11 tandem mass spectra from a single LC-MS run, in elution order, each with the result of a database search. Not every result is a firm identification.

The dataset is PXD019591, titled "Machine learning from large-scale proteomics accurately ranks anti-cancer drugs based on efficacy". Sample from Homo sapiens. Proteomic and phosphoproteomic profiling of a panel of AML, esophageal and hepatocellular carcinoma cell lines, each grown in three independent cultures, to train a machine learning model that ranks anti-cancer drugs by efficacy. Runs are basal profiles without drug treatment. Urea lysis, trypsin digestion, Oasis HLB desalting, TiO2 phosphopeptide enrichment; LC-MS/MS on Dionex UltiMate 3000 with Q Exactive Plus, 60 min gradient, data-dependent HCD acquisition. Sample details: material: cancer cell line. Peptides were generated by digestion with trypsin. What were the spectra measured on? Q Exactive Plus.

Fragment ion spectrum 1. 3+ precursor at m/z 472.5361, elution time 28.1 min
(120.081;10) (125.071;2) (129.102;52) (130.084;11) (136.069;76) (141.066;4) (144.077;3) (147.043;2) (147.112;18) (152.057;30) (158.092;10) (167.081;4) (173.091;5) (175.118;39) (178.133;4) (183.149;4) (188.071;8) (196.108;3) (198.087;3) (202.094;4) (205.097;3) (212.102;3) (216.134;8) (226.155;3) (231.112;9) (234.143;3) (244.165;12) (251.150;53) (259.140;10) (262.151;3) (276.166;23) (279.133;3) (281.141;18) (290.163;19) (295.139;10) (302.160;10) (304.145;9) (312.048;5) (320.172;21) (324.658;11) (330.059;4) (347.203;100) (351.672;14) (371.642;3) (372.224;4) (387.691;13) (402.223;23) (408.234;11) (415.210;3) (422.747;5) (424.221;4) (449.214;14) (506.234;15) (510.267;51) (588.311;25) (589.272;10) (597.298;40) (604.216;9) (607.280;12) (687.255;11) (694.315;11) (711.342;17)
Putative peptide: HLS[Phospho]EGTNSYATR
Probability correct: 0.99
Other possibilities: nothing close
PTMs: phosphorylation on S3
Calculated mass: 1414.5878 Da
Source protein: MORC family CW-type zinc finger protein 3 (MORC3, Q14149)
Precursor neutral mass: 1414.586 Da
Residues whose order the peaks leave open: H1-L2, S3-G5
Peak annotations: {"y1-NH3": 158.092, "internal-AT": 173.091, "y1": 175.118, "b2": 251.150, "y2-NH3": 259.140, "y2": 276.166, "b6-H3PO4 2+": 304.145, "b3-H3PO4": 320.172, "y3": 347.203, "b4-H3PO4": 449.214, "b5-H3PO4": 506.234, "y4": 510.267, "y5": 597.298, "b5": 604.216, "b6-H3PO4": 607.280, "b6-H2O": 687.255, "y6-NH3": 694.315, "y6": 711.342}

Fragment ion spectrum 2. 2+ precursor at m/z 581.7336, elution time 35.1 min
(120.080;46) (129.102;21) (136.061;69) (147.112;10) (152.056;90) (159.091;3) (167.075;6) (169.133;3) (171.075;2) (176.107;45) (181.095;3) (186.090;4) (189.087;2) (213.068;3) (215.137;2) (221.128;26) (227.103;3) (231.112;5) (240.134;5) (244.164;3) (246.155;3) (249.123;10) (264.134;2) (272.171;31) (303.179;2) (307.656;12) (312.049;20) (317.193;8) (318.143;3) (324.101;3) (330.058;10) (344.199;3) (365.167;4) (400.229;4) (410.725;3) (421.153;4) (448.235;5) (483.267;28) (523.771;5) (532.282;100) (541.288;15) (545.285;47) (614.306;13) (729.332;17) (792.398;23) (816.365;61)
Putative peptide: FTSDS[Phospho]PMAAR
Probability correct: 0.99
Other possibilities: nothing close
PTMs: phosphorylation on S5
Calculated mass: 1161.4526 Da
Source protein: Smoothelin (SMTN, P53814)
Precursor neutral mass: 1161.453 Da
Residues whose order the peaks leave open: F1-T2, S3-S5, A9-R10
Peak annotations: {"imm F": 120.080, "a2": 221.128, "b2-H2O": 231.112, "y2": 246.155, "b2": 249.123, "y6-H3PO4 2+": 307.656, "y3": 317.193, "b3-H2O": 318.143, "y7-H3PO4 2+": 365.167, "y4": 448.235, "y5": 545.285, "y6-H3PO4": 614.306, "y7-H3PO4": 729.332, "y8-H3PO4": 816.365}

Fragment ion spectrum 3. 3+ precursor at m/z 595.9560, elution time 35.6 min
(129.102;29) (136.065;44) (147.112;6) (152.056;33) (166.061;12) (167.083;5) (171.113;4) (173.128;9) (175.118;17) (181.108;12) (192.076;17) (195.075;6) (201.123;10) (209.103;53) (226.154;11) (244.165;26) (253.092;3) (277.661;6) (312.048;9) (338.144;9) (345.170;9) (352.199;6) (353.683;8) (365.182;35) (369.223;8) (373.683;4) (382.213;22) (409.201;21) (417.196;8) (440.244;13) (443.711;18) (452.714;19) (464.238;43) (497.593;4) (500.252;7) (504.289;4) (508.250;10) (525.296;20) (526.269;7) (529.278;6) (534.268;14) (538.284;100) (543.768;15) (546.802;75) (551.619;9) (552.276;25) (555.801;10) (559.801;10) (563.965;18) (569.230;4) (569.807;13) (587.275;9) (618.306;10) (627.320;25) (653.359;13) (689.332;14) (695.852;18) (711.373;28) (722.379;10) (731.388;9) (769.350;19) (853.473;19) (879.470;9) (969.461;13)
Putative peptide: AHETLHQSLSLASS[Phospho]PK
Probability correct: 0.70
Other possibilities: AHETLHQSLSLAS[Phospho]SPK, 0.15; AHETLHQSLS[Phospho]LASSPK, 0.05
Source protein: M-phase inducer phosphatase 1 (CDC25A, P30304)
Precursor neutral mass: 1784.846 Da
Peak annotations (top candidate): {"y1-H2O": 129.102, "y1": 147.112, "a2": 181.108, "b2": 209.103, "y2-H2O": 226.154, "y2": 244.165, "b3": 338.144, "b6 2+": 345.170, "internal-TLH": 352.199, "b7 2+": 409.201, "b8-H2O 2+": 443.711, "b8 2+": 452.714, "b9-H2O 2+": 500.252, "b5-H2O": 534.268, "b10-H2O 2+": 543.768, "b5": 552.276, "y5": 569.230, "b6": 689.332, "y7": 769.350, "y9": 969.461}

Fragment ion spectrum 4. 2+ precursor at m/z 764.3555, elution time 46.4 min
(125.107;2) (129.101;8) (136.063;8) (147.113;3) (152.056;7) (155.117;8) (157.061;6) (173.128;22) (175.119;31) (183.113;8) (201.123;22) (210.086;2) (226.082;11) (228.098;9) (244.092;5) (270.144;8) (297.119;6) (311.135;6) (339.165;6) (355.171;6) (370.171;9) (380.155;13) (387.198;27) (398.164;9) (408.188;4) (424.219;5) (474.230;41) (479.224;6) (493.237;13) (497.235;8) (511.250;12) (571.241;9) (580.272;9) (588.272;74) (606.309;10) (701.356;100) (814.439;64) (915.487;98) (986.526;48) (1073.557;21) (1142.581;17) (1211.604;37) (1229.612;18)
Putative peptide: LSSS[Phospho]SATLLNSPDR
Probability correct: 0.60
Other possibilities: LSS[Phospho]SSATLLNSPDR, 0.35
Source protein: Ensconsin (MAP7, Q14244)
Precursor neutral mass: 1526.696 Da
Peak annotations (top candidate): {"a2": 173.128, "y1": 175.119, "b2-H2O": 183.113, "b2": 201.123, "b3-H2O": 270.144, "y3-NH3": 370.171, "y3": 387.198, "y4": 474.230, "y5-NH3": 571.241, "y5": 588.272, "y6": 701.356, "y7": 814.439, "y8": 915.487, "y9": 986.526, "y10": 1073.557, "y11-H3PO4": 1142.581, "y12-H3PO4": 1229.612}

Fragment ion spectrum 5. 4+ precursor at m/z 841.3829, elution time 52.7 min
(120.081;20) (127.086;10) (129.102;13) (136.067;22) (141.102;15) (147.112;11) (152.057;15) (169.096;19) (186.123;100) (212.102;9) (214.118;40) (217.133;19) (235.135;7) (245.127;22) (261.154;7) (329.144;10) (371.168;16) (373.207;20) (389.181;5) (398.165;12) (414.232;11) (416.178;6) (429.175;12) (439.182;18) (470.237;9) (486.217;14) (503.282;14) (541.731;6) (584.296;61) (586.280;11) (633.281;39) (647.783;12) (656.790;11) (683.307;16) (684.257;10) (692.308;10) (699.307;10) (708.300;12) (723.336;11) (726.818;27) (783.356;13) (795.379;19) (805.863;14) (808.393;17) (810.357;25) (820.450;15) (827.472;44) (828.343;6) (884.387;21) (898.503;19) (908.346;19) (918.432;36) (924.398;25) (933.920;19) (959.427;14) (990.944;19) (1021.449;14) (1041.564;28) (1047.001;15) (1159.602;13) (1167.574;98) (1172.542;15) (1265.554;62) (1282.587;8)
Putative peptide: NVDSLSAPHNHPPEDPFGSVPFISHSGS[Phospho]PEK
Probability correct: 0.70
Other possibilities: NVDSLSAPHNHPPEDPFGSVPFISHS[Phospho]GSPEK, 0.15
Source protein: BMP-2-inducible protein kinase (BMP2K, Q9NSY1)
Precursor neutral mass: 3361.502 Da
Peak annotations (top candidate): {"imm F": 120.081, "y1-H2O": 129.102, "internal-AP-CO": 141.102, "y1": 147.112, "internal-AP": 169.096, "a2": 186.123, "b2": 214.118, "internal-PF-CO": 217.133, "internal-PF": 245.127, "b3": 329.144, "y3": 373.207, "internal-PFGS": 389.181, "b4-H2O": 398.165, "b4": 416.178, "internal-PPED": 439.182, "internal-PHNH": 486.217, "y11-H3PO4 2+": 584.296, "y6-H3PO4": 586.280, "y11 2+": 633.281, "internal-PPEDPF": 683.307, "y6": 684.257, "y7-H3PO4": 723.336, "b15 2+": 805.863, "y8": 908.346, "b19-H2O 2+": 990.944, "y20-H3PO4 2+": 1047.001, "y11-H3PO4": 1167.574, "b11": 1172.542, "y11": 1265.554}

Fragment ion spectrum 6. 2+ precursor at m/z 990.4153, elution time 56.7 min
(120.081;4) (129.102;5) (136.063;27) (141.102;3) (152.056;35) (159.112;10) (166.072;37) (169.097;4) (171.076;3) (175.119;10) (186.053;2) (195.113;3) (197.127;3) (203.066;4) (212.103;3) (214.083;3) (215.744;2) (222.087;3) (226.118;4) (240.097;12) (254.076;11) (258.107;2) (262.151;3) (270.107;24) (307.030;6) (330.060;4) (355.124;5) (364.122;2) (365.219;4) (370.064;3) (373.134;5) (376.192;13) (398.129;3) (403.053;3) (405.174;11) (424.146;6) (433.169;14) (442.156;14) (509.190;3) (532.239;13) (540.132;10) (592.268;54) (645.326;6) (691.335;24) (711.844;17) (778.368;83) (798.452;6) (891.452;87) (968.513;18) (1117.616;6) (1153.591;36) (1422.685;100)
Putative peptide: DSS[Phospho]TSPGDYVLSVSENSR
Probability correct: 0.75
Other possibilities: DSSTS[Phospho]PGDYVLSVSENSR, 0.15
Source protein: Adapter molecule crk (CRK, P46108)
Precursor neutral mass: 1978.816 Da
Peak annotations (top candidate): {"y1": 175.119, "b2": 203.066, "y2": 262.151, "internal-PGD": 270.107, "b3": 370.064, "b4-H3PO4": 373.134, "y3": 376.192, "internal-PGDY": 433.169, "internal-PGDYV": 532.239, "b5-H2O": 540.132, "y5": 592.268, "internal-PGDYVL": 645.326, "y6": 691.335, "y13 2+": 711.844, "y7": 778.368, "y8": 891.452, "y10": 1153.591, "y13": 1422.685}

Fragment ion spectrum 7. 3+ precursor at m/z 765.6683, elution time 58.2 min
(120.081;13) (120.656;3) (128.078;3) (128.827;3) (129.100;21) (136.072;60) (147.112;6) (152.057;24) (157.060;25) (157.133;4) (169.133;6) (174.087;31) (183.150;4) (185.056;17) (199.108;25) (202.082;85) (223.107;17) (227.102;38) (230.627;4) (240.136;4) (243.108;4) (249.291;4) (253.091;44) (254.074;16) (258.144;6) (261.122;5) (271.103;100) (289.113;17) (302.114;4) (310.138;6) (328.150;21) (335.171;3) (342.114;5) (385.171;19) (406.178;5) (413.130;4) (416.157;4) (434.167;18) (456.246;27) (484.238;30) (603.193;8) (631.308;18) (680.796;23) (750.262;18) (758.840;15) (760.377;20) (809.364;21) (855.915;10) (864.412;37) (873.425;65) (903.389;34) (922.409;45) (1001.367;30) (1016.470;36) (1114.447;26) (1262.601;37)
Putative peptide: NSSYPETGVFVINHFTC[Carbamidomethyl]RS[Phospho]
Probability correct: 0.95
Other possibilities: nothing close
PTMs: carbamidomethylation on C17 and phosphorylation on S19
Calculated mass: 2293.9827 Da
Source protein: Isoform 2 of Cyclin-dependent kinase 17 (CDK17, Q00537-2)
Precursor neutral mass: 2293.983 Da
Residues whose order the peaks leave open: N1-S2, P5-E6, G8-V9, F10-V11, N13-H14, T16-C17, R18-S19
Peak annotations: {"imm F": 120.081, "a2": 174.087, "b2-NH3": 185.056, "internal-PE-CO": 199.108, "b2": 202.082, "internal-PE": 227.102, "internal-TGV-H2O": 240.136, "internal-TGV": 258.144, "internal-YP": 261.122, "b3-H2O": 271.103, "b3": 289.113, "internal-PET-H2O": 310.138, "internal-PET": 328.150, "y2": 342.114, "internal-PETG": 385.171, "b4-H2O": 434.167, "internal-PETGV": 484.238, "y4": 603.193, "internal-PETGVF": 631.308, "y10 2+": 680.796, "y5": 750.262, "y12 2+": 758.840, "y13-H3PO4 2+": 760.377, "y13 2+": 809.364, "y15-H3PO4 2+": 873.425, "y7-H3PO4": 903.389, "y15 2+": 922.409, "y7": 1001.367, "y8-H3PO4": 1016.470, "y8": 1114.447, "y10-H3PO4": 1262.601}

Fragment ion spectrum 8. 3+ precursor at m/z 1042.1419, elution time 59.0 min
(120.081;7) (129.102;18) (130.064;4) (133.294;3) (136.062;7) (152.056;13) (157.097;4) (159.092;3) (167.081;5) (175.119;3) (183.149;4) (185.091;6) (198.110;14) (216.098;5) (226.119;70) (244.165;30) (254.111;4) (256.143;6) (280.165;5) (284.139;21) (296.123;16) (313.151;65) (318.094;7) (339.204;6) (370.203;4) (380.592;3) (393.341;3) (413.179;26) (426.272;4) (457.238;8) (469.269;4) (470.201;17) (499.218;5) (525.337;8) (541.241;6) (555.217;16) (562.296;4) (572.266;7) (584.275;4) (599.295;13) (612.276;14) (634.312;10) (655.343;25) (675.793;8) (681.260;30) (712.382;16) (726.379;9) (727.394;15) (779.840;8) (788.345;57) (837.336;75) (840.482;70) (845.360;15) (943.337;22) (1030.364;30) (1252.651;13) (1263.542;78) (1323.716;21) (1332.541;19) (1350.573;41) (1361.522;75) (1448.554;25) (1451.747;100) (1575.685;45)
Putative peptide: KPSLVSDLPWEGAAPQSPSFSGSEDSGS[Phospho]PK
Probability correct: 0.85
Other possibilities: KPSLVSDLPWEGAAPQSPSFSGSEDS[Phospho]GSPK, 0.15
PTMs: phosphorylation on S28
Calculated mass: 3123.4074 Da
Source protein: Beta-2-syntrophin (SNTB2, Q13425)
Precursor neutral mass: 3123.404 Da
Residues whose order the peaks leave open: K1-S3, S6-D7, W10-E11, P15-Q16, P18-F20, G22-D25, S26-S28, P29-K30
Peak annotations (top candidate): {"imm F": 120.081, "y1-H2O": 129.102, "b3 2+": 157.097, "imm W": 159.092, "internal-PS-H2O": 167.081, "internal-PS": 185.091, "internal-QS": 216.098, "internal-PQ": 226.119, "y2": 244.165, "internal-PW-CO": 256.143, "internal-PW": 284.139, "internal-PQS": 313.151, "y4-H3PO4": 370.203, "internal-PWE": 413.179, "b4": 426.272, "y5-H3PO4": 457.238, "b9 2+": 469.269, "internal-PWEG": 470.201, "b5": 525.337, "internal-PWEGA": 541.241, "y5": 555.217, "y6-H3PO4": 572.266, "internal-PWEGAA": 612.276, "b12 2+": 655.343, "y14-H3PO4 2+": 675.793, "y13 2+": 681.260, "b14 2+": 726.379, "b7": 727.394, "y8-H3PO4": 788.345, "y16 2+": 837.336, "b8": 840.482, "y9-H3PO4": 845.360, "y9": 943.337, "y10": 1030.364, "b11": 1252.651, "y13-H3PO4": 1263.542, "y14-H3PO4": 1350.573, "y13": 1361.522, "y14": 1448.554, "b14": 1451.747, "y16-H3PO4": 1575.685}

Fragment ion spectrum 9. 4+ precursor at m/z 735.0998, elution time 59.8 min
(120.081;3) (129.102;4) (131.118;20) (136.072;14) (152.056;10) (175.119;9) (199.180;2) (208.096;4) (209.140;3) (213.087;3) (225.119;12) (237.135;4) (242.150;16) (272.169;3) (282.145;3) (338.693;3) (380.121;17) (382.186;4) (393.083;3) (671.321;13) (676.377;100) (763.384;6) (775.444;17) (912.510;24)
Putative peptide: LQPFHSTELEDDAIY[Phospho]SVHVPAGLYR
Probability correct: 0.55
Other possibilities: LQPFHSTELEDDAIYS[Phospho]VHVPAGLYR, 0.35
Source protein: ARF GTPase-activating protein GIT1 (GIT1, Q9Y2X7)
Precursor neutral mass: 2936.370 Da
Peak annotations (top candidate): {"imm F": 120.081, "y1": 175.119, "internal-VH-CO": 209.140, "internal-VH": 237.135, "b2": 242.150, "y6 2+": 338.693, "internal-PFH": 382.186, "y11 2+": 671.321, "y6": 676.377, "y13 2+": 763.384, "y7": 775.444, "y8": 912.510}

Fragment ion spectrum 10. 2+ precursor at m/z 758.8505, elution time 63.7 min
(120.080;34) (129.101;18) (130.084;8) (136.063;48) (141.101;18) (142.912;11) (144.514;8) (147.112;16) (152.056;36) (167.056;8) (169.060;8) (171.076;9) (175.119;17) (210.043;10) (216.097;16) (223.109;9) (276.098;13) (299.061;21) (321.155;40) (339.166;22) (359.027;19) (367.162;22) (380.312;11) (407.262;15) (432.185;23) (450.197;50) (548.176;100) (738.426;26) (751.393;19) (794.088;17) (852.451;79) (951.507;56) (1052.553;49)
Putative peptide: [Gln->pyro-Glu]-QS[Phospho]SVTVTESQFLK
Probability correct: 0.60
Other possibilities: [Gln->pyro-Glu]-QSS[Phospho]VTVTESQFLK, 0.40
Source protein: Leucine-rich repeat-containing protein 7 (LRRC7, Q96NW7)
Precursor neutral mass: 1515.686 Da
Peak annotations (top candidate): {"imm F": 120.080, "y1-H2O": 129.101, "y1-NH3": 130.084, "y1": 147.112, "internal-SQ": 216.097, "b4-H3PO4": 367.162, "y3": 407.262, "b5-H2O": 548.176, "y6": 751.393, "y8": 951.507, "y9": 1052.553}

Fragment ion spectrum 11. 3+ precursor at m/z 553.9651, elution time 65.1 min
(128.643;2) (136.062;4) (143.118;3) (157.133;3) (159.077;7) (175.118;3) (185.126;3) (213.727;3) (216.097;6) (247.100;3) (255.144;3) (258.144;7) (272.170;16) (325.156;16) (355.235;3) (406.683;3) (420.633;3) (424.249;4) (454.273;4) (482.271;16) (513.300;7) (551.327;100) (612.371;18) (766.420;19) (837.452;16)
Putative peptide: TGVLAAVLASQPS[Phospho]IPR
Probability correct: 0.99
Other possibilities: nothing close
PTMs: phosphorylation on S13
Calculated mass: 1658.8757 Da
Source protein: RalBP1-associated Eps domain-containing protein 1 (REPS1, Q96D71)
Precursor neutral mass: 1658.873 Da
Residues whose order the peaks leave open: T1-G2, L4-A6, L8-Q11, P12-I14
Peak annotations: {"internal-LA-CO": 157.133, "b2": 159.077, "y1": 175.118, "internal-LA": 185.126, "internal-SQ": 216.097, "y2-NH3": 255.144, "b3": 258.144, "y2": 272.170, "y5 2+": 325.156, "internal-VLAA": 355.235, "y4-H3PO4": 454.273, "b6": 513.300, "y5-H3PO4": 551.327, "b7": 612.371, "y7-H3PO4": 766.420, "y8-H3PO4": 837.452}